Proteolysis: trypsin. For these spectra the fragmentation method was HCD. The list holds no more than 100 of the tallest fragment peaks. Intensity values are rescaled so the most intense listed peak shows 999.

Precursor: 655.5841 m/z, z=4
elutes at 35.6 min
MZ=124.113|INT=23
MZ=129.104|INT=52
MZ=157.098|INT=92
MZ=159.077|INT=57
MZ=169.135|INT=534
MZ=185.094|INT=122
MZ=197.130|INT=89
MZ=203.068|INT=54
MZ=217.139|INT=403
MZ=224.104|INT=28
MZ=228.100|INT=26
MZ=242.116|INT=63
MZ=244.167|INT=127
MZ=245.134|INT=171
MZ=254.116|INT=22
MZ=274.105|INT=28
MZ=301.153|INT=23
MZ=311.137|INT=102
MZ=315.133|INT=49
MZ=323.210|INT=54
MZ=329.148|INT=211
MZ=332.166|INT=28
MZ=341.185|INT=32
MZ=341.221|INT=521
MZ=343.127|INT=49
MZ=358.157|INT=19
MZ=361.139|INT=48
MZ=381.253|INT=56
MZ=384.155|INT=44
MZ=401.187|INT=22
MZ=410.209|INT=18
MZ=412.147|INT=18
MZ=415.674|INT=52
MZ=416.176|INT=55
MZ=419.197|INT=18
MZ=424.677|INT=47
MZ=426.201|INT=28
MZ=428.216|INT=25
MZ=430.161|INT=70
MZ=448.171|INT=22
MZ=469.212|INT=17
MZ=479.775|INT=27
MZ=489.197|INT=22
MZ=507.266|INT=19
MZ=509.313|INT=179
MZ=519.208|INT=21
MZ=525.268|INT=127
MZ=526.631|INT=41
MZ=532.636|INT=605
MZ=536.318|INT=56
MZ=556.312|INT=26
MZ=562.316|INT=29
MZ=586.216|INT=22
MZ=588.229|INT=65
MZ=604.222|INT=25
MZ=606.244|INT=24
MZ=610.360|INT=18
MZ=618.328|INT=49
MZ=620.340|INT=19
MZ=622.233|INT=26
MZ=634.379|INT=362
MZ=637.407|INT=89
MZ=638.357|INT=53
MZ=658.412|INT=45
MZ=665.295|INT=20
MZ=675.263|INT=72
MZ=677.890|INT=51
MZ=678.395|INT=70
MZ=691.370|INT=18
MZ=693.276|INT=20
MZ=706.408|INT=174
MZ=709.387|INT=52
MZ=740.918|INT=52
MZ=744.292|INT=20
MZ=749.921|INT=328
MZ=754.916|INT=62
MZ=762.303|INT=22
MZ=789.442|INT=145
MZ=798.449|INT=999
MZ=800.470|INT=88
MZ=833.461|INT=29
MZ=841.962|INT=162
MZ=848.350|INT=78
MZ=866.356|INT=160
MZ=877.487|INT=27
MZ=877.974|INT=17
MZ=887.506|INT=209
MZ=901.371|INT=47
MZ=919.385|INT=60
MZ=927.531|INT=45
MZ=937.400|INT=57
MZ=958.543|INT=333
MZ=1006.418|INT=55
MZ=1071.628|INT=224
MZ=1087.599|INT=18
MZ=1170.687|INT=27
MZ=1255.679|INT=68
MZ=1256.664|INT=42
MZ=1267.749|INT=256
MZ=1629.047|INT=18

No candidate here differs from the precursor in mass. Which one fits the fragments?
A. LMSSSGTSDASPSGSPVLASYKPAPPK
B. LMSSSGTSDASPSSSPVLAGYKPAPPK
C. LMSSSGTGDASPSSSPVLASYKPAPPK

A, namely LMSSSGTSDASPSGSPVLASYKPAPPK. Matches among the b and y ions: 25 for A, 16 for B and 17 for C.

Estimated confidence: 0.99
Ions assigned: 129.104 -> y1-H2O+ | 157.098 -> internal SP-CO | 159.077 -> internal GT | 169.135 -> internal PV-CO | 185.094 -> internal SP | 197.130 -> internal PV | 203.068 -> internal SD | 217.139 -> a2+ | 224.104 -> internal PSG-H2O | 242.116 -> internal PSG | 244.167 -> y2+ | 245.134 -> b2+ | 274.105 -> internal SDA | 323.210 -> y3-H2O+ | 329.148 -> internal SPSG | 332.166 -> b3+ | 341.185 -> internal GSPV | 341.221 -> y3+ | 361.139 -> internal GTSD | 381.253 -> internal PVLA | 401.187 -> b4-H2O+ | 419.197 -> b4+ | 426.201 -> internal PSGSP | 479.775 -> y9++ | 509.313 -> y5+ | 525.268 -> internal PSGSPV | 532.636 -> y16+++ | 536.318 -> y10++ | 634.379 -> y12++ | 637.407 -> y6+ | 677.890 -> y13++ | 678.395 -> y13++ M+1 | 706.408 -> y14++ | 740.918 -> y15-H2O++ | 749.921 -> y15++ | 789.442 -> y16-H2O++ | 798.449 -> y16++ | 800.470 -> y7+ | 841.962 -> y17++ | 848.350 -> b9-H2O+ | 866.356 -> b9+ | 877.487 -> y18++ | 887.506 -> y8+ | 919.385 -> b10-H2O+ | 937.400 -> b10+ | 958.543 -> y9+ | 1006.418 -> b11-H2O+ | 1071.628 -> y10+ | 1170.687 -> y11+ | 1267.749 -> y12+